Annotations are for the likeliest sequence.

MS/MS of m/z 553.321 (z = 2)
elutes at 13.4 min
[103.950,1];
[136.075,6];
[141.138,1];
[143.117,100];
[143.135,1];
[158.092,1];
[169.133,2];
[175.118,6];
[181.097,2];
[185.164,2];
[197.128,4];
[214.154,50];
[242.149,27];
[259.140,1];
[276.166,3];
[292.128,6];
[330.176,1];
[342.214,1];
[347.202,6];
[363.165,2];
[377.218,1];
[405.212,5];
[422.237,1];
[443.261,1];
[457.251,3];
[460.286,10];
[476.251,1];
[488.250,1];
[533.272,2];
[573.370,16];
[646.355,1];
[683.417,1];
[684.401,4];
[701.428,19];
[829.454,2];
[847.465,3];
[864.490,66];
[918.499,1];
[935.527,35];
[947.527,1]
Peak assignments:
- 136.075: Y immonium
- 143.117: a1
- 158.092: y1-NH3
- 175.118: y1
- 214.154: a2
- 242.149: b2
- 259.140: y2-NH3
- 276.166: y2
- 292.128: internal YQ
- 330.176: y3-NH3
- 342.214: y6-H2O²⁺
- 347.202: y3
- 363.165: internal AYQ
- 377.218: a3
- 405.212: b3
- 443.261: y4-NH3
- 460.286: y4
- 476.251: internal AYQL
- 533.272: b4
- 573.370: y5
- 646.355: b5
- 683.417: y6-H2O
- 684.401: y6-NH3
- 701.428: y6
- 847.465: y7-NH3
- 864.490: y7
- 918.499: y8-NH3
- 935.527: y8
Rank 1: (+57.02)-IAYQLLATR
Posterior probability: 0.85
Other possibilities: none found
Molecular formula: C50H84N14O14 | Intensity explained: 95% | Source protein: Major vault protein beta (mvpB, P54659) | Location: 233-241 | Protein's organism: Dictyostelium discoideum | Neutral mass: 1104.627 Da

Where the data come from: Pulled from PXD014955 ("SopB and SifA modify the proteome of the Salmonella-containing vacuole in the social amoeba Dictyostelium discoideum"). The study covers Dictyostelium discoideum and Salmonella enterica subsp. enterica serovar Typhimurium str. 14028S. The sample: fraction: gel slice 3. Proteolytic enzyme: trypsin. Spectra from Q Exactive, fragmentation method HCD.